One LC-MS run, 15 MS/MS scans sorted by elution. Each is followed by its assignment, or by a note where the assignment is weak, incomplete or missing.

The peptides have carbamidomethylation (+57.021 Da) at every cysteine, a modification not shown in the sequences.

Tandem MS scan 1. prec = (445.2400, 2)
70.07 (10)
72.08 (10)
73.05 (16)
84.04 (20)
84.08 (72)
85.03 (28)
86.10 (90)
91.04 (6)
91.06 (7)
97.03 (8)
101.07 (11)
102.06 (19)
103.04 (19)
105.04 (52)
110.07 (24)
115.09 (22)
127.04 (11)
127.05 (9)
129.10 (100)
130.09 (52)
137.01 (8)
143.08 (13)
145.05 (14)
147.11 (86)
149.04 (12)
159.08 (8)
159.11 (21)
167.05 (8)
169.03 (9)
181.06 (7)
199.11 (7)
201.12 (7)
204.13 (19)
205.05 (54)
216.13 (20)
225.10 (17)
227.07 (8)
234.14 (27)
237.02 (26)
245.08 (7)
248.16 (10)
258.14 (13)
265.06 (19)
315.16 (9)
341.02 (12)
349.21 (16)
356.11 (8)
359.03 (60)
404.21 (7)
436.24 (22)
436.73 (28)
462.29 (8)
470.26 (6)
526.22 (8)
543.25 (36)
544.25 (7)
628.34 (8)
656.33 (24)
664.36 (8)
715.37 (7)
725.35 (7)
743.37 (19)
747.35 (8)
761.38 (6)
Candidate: unidentified

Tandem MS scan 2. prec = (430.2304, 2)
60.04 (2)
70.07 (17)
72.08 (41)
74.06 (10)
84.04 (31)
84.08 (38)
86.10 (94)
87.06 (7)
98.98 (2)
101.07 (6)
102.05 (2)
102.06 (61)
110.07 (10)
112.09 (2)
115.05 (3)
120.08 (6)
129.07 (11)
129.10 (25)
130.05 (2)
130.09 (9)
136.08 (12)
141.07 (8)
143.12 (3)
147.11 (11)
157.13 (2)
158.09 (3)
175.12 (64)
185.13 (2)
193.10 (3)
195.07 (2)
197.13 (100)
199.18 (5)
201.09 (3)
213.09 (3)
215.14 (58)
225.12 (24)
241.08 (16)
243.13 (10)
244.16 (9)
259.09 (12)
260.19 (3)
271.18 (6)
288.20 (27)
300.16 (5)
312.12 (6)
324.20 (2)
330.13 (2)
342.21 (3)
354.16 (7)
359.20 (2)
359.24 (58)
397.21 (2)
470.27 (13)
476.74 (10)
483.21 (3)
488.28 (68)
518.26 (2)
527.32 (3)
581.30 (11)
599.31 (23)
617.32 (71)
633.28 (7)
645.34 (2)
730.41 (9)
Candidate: ELEEALR
Est. probability: 0.98
Interpreted peaks:
60.04 (2) unknown
70.07 (17) unknown
72.08 (41) unknown
74.06 (10) unknown
84.04 (31) imm(E-H2O)
84.08 (38) unknown
86.10 (94) imm(L/I)
87.06 (7) unknown
98.98 (2) unknown
101.07 (6) unknown
102.05 (2) unknown
102.06 (61) a1
110.07 (10) unknown
112.09 (2) imm(R-NH3)
115.05 (3) unknown
120.08 (6) unknown
129.07 (11) unknown
129.10 (25) unknown
130.05 (2) unknown
130.09 (9) unknown
136.08 (12) unknown
141.07 (8) unknown
143.12 (3) unknown
147.11 (11) unknown
157.13 (2) AL-CO internal
158.09 (3) y1-NH3
175.12 (64) y1
185.13 (2) AL internal
193.10 (3) unknown
195.07 (2) unknown
197.13 (100) unknown
199.18 (5) unknown
201.09 (3) EA internal
213.09 (3) unknown
215.14 (58) a2
225.12 (24) b2-H2O
241.08 (16) EE-H2O internal
243.13 (10) b2
244.16 (9) unknown
259.09 (12) EE internal
260.19 (3) unknown
271.18 (6) y2-NH3
288.20 (27) y2
300.16 (5) y5-H2O^2
312.12 (6) EEA-H2O internal
324.20 (2) unknown
330.13 (2) EEA internal
342.21 (3) y3-NH3
354.16 (7) b3-H2O
359.20 (2) unknown
359.24 (58) y3
397.21 (2) unknown
470.27 (13) y4-H2O
476.74 (10) unknown
483.21 (3) b4-H2O
488.28 (68) y4
518.26 (2) unknown
527.32 (3) unknown
581.30 (11) unknown
599.31 (23) y5-H2O
617.32 (71) y5
633.28 (7) unknown
645.34 (2) unknown
730.41 (9) y6

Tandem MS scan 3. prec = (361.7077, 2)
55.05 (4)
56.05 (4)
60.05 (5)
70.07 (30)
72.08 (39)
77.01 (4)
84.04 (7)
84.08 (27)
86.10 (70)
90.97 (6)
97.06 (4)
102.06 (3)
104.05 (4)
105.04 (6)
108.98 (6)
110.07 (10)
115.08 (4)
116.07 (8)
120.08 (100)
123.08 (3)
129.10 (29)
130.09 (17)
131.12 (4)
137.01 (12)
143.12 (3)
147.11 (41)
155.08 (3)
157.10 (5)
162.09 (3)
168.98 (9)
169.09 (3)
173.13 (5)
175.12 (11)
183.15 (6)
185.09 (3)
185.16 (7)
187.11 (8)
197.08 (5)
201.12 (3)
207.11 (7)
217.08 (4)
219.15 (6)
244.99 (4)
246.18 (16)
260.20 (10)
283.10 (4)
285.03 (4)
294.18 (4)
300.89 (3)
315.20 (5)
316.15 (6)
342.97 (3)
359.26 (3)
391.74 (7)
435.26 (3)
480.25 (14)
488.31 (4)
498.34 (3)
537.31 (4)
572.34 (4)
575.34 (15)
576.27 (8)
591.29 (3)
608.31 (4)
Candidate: no confident match

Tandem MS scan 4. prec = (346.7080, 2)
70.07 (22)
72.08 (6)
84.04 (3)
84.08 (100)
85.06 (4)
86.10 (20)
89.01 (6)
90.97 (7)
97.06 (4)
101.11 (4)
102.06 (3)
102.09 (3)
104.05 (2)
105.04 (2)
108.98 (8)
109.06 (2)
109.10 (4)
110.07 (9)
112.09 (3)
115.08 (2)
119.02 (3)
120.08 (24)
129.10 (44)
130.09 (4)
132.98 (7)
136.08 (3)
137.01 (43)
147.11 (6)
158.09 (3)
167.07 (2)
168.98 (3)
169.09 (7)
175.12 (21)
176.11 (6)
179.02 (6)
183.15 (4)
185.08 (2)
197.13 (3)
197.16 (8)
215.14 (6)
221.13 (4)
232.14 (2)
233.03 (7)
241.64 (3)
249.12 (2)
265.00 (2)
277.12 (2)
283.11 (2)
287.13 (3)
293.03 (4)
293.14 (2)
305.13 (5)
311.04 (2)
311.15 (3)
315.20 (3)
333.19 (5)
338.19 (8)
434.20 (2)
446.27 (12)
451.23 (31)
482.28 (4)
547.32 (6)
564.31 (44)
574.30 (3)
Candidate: no reliable match

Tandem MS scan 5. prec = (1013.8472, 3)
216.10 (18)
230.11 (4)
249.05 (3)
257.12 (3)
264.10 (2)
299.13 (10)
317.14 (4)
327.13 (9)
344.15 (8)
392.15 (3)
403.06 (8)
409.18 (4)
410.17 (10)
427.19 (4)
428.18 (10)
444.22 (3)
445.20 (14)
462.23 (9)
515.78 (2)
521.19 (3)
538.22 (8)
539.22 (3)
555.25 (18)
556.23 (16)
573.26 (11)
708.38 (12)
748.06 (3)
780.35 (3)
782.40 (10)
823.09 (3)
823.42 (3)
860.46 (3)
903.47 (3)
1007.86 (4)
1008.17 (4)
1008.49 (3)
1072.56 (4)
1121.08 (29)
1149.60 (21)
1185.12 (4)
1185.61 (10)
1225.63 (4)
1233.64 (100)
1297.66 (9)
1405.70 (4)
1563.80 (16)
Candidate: no peptide assigned

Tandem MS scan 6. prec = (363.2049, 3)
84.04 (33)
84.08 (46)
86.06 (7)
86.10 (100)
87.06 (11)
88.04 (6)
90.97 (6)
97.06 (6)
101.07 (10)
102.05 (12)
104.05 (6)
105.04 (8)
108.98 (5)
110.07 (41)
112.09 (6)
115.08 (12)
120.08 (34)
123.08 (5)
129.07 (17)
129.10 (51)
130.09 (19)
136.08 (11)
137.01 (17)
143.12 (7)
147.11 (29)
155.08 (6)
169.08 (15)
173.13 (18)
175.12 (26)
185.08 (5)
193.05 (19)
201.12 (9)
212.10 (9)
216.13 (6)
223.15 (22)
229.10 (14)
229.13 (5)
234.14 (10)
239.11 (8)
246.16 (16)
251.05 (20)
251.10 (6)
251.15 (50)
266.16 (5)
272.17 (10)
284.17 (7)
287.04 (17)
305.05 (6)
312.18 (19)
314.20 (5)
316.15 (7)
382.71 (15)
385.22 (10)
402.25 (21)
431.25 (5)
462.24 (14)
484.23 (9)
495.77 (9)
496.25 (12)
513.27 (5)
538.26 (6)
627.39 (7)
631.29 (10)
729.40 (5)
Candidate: HLPNLQTHK
Est. probability: 0.95
Interpreted peaks:
84.04 (33) imm(Q-NH3)
84.08 (46) imm(K-NH3)
86.06 (7) unknown
86.10 (100) imm(L/I)
87.06 (11) imm(N)
88.04 (6) unknown
90.97 (6) unknown
97.06 (6) unknown
101.07 (10) imm(Q)
102.05 (12) unknown
104.05 (6) unknown
105.04 (8) unknown
108.98 (5) unknown
110.07 (41) imm(H)
112.09 (6) unknown
115.08 (12) unknown
120.08 (34) unknown
123.08 (5) unknown
129.07 (17) unknown
129.10 (51) y1-H2O
130.09 (19) y1-NH3
136.08 (11) unknown
137.01 (17) unknown
143.12 (7) unknown
147.11 (29) y1
155.08 (6) unknown
169.08 (15) unknown
173.13 (18) unknown
175.12 (26) unknown
185.08 (5) unknown
193.05 (19) unknown
201.12 (9) unknown
212.10 (9) unknown
216.13 (6) unknown
223.15 (22) a2
229.10 (14) unknown
229.13 (5) unknown
234.14 (10) unknown
239.11 (8) unknown
246.16 (16) unknown
251.05 (20) unknown
251.10 (6) unknown
251.15 (50) b2
266.16 (5) y2-H2O
272.17 (10) unknown
284.17 (7) y2
287.04 (17) unknown
305.05 (6) unknown
312.18 (19) unknown
314.20 (5) unknown
316.15 (7) unknown
382.71 (15) unknown
385.22 (10) y3
402.25 (21) unknown
431.25 (5) unknown
462.24 (14) b4
484.23 (9) unknown
495.77 (9) unknown
496.25 (12) y4-NH3
513.27 (5) y4
538.26 (6) unknown
627.39 (7) unknown
631.29 (10) unknown
729.40 (5) unknown

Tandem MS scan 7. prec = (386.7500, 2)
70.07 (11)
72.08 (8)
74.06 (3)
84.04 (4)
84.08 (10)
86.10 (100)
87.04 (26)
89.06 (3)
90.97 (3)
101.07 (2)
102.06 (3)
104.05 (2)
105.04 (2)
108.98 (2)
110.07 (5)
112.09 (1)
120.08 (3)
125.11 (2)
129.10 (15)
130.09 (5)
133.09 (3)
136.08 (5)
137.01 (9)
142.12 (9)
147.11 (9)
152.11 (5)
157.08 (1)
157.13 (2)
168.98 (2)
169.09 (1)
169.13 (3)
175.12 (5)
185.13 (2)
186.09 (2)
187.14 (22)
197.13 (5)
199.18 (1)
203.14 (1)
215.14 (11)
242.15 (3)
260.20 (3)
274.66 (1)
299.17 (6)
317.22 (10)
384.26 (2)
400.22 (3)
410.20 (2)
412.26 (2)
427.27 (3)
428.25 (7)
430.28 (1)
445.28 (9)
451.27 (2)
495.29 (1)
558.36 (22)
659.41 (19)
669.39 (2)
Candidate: LTIQGLK
Est. probability: 0.95
Interpreted peaks:
70.07 (11) unknown
72.08 (8) unknown
74.06 (3) imm(T)
84.04 (4) imm(Q-NH3)
84.08 (10) imm(K-NH3)
86.10 (100) imm(L/I)
87.04 (26) unknown
89.06 (3) unknown
90.97 (3) unknown
101.07 (2) imm(Q)
102.06 (3) unknown
104.05 (2) unknown
105.04 (2) unknown
108.98 (2) unknown
110.07 (5) unknown
112.09 (1) unknown
120.08 (3) unknown
125.11 (2) unknown
129.10 (15) y1-H2O
130.09 (5) y1-NH3
133.09 (3) unknown
136.08 (5) unknown
137.01 (9) unknown
142.12 (9) unknown
147.11 (9) y1
152.11 (5) unknown
157.08 (1) unknown
157.13 (2) unknown
168.98 (2) unknown
169.09 (1) unknown
169.13 (3) unknown
175.12 (5) unknown
185.13 (2) unknown
186.09 (2) QG internal
187.14 (22) a2
197.13 (5) b2-H2O
199.18 (1) unknown
203.14 (1) unknown
215.14 (11) b2
242.15 (3) IQ internal
260.20 (3) y2
274.66 (1) unknown
299.17 (6) IQG internal
317.22 (10) y3
384.26 (2) unknown
400.22 (3) TIQG internal
410.20 (2) unknown
412.26 (2) IQGL internal
427.27 (3) y4-H2O
428.25 (7) y4-NH3
430.28 (1) unknown
445.28 (9) y4
451.27 (2) unknown
495.29 (1) b5-H2O
558.36 (22) y5
659.41 (19) y6
669.39 (2) unknown

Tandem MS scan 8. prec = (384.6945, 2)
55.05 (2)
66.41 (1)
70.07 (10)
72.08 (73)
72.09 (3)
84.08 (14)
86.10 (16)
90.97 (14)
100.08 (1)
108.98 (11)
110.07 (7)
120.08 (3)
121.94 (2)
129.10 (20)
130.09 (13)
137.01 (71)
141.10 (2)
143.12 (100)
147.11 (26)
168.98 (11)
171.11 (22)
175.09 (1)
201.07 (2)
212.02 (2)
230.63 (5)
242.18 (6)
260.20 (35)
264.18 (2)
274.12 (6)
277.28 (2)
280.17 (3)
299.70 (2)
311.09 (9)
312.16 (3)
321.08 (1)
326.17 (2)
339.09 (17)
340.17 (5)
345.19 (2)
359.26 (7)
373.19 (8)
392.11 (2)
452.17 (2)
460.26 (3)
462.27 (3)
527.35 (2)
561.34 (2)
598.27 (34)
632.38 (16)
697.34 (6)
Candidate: unassigned

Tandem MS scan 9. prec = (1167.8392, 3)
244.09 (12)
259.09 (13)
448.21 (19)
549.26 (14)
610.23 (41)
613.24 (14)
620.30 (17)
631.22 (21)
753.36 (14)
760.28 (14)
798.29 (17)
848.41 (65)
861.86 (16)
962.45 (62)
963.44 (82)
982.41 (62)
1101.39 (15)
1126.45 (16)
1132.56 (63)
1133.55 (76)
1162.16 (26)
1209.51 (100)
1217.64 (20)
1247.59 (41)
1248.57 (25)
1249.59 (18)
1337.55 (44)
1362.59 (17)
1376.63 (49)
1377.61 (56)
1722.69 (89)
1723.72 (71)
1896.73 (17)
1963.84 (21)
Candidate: no reliable match

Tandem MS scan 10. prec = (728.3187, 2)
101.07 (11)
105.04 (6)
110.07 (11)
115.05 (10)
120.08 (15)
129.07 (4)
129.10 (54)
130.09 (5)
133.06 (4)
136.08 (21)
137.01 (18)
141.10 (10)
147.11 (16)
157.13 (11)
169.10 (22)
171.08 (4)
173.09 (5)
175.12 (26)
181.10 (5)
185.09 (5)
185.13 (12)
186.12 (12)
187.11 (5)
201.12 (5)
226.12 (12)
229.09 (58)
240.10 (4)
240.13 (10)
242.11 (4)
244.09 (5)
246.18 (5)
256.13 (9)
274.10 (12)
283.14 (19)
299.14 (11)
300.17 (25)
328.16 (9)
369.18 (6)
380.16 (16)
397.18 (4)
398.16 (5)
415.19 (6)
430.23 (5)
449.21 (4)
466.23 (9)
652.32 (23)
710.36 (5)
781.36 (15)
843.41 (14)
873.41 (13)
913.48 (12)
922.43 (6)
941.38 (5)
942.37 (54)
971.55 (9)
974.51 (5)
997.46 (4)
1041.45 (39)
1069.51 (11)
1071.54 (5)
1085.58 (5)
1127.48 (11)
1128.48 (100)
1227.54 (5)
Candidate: no confident match

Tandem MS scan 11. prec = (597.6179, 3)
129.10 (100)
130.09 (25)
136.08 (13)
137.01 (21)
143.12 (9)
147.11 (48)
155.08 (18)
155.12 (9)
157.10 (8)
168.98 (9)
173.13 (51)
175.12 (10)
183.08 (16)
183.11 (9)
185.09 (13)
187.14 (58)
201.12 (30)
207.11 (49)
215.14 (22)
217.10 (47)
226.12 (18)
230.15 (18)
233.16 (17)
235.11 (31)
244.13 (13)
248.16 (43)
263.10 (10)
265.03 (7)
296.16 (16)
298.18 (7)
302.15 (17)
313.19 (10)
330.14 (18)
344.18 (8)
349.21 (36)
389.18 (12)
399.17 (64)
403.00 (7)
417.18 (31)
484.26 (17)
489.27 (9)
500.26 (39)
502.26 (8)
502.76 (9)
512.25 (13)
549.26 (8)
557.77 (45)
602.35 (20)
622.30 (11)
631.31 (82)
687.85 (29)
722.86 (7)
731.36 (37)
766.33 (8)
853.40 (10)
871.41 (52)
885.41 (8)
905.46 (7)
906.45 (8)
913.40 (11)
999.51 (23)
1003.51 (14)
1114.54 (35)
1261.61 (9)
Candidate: no reliable match

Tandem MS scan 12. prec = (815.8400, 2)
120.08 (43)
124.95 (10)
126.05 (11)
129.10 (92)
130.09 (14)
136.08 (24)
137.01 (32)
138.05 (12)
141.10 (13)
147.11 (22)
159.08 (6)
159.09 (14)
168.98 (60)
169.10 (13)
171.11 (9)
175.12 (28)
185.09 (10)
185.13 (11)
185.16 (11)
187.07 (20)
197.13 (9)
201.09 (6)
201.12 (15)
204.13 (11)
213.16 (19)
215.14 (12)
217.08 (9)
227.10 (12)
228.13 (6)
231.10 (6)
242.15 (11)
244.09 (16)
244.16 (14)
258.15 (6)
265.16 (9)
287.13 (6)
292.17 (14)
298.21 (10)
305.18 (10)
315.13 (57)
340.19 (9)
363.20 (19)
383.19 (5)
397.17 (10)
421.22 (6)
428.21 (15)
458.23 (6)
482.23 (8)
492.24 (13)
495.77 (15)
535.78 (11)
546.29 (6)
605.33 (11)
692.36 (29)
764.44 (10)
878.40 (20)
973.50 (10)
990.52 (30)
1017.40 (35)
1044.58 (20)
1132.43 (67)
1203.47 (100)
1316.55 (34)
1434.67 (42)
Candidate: no confident match

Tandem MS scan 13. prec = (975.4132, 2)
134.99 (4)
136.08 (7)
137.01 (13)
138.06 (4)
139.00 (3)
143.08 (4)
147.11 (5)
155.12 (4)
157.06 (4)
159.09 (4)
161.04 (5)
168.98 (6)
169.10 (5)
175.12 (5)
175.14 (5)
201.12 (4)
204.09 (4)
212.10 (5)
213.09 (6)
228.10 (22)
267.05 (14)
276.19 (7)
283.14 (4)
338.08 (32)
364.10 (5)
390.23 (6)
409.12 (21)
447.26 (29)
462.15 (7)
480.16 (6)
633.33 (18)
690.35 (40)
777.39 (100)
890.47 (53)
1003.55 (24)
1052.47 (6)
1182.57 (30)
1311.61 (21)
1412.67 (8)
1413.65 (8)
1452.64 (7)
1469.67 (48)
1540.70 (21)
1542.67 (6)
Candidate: no peptide assigned

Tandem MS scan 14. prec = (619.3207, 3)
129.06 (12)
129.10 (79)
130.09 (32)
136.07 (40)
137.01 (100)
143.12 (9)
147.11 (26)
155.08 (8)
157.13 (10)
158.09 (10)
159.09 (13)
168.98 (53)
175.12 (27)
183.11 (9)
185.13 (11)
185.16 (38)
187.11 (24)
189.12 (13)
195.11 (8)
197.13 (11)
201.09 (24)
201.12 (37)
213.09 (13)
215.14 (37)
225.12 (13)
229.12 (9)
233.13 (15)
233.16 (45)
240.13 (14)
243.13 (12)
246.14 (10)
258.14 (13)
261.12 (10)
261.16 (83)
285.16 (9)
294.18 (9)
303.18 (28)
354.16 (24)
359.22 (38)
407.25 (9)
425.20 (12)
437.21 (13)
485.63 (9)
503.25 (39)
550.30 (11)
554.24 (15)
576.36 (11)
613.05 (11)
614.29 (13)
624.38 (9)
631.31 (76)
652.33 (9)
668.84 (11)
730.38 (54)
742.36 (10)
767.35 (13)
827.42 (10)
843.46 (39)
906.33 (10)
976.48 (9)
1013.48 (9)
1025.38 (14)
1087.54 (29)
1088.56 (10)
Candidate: ELEAELEAQLVQAEQR
Est. probability: 0.90
Interpreted peaks:
129.06 (12) unknown
129.10 (79) unknown
130.09 (32) unknown
136.07 (40) unknown
137.01 (100) unknown
143.12 (9) unknown
147.11 (26) unknown
155.08 (8) unknown
157.13 (10) unknown
158.09 (10) y1-NH3
159.09 (13) unknown
168.98 (53) unknown
175.12 (27) y1
183.11 (9) unknown
185.13 (11) unknown
185.16 (38) unknown
187.11 (24) unknown
189.12 (13) unknown
195.11 (8) unknown
197.13 (11) unknown
201.09 (24) unknown
201.12 (37) unknown
213.09 (13) unknown
215.14 (37) a2
225.12 (13) b2-H2O
229.12 (9) unknown
233.13 (15) unknown
233.16 (45) unknown
240.13 (14) unknown
243.13 (12) b2
246.14 (10) unknown
258.14 (13) unknown
261.12 (10) unknown
261.16 (83) unknown
285.16 (9) unknown
294.18 (9) unknown
303.18 (28) y2
354.16 (24) b3-H2O
359.22 (38) unknown
407.25 (9) unknown
425.20 (12) b4-H2O
437.21 (13) unknown
485.63 (9) unknown
503.25 (39) y4
550.30 (11) unknown
554.24 (15) b5-H2O
576.36 (11) unknown
613.05 (11) unknown
614.29 (13) unknown
624.38 (9) unknown
631.31 (76) y5
652.33 (9) unknown
668.84 (11) unknown
730.38 (54) y6
742.36 (10) unknown
767.35 (13) unknown
827.42 (10) unknown
843.46 (39) y7
906.33 (10) unknown
976.48 (9) unknown
1013.48 (9) unknown
1025.38 (14) unknown
1087.54 (29) unknown
1088.56 (10) unknown

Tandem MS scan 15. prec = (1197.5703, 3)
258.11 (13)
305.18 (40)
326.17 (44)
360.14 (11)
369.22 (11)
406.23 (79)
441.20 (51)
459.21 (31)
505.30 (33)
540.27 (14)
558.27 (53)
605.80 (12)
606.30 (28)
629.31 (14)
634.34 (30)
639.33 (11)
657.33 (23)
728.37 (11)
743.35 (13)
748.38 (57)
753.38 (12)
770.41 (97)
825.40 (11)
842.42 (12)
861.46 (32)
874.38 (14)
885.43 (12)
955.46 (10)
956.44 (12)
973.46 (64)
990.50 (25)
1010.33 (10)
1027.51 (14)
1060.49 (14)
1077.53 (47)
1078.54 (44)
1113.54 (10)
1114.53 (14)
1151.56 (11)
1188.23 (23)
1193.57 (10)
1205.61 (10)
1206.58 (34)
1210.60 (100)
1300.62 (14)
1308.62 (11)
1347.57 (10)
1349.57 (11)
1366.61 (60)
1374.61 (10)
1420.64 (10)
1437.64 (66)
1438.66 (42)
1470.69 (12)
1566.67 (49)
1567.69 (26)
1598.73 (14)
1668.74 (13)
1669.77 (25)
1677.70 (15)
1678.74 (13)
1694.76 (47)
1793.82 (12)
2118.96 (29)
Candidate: not identified

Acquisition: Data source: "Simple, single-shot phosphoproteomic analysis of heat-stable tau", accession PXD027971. Organisms in this study: Macaca mulatta and Rattus norvegicus. Recorded for this sample: material: dorsolateral prefrontal cortex; time: 15.5 years of age; age group: young; extract: heat-stable fraction, total lysate (unenriched). The enzyme used for digestion was trypsin. Spectra were acquired on Q Exactive.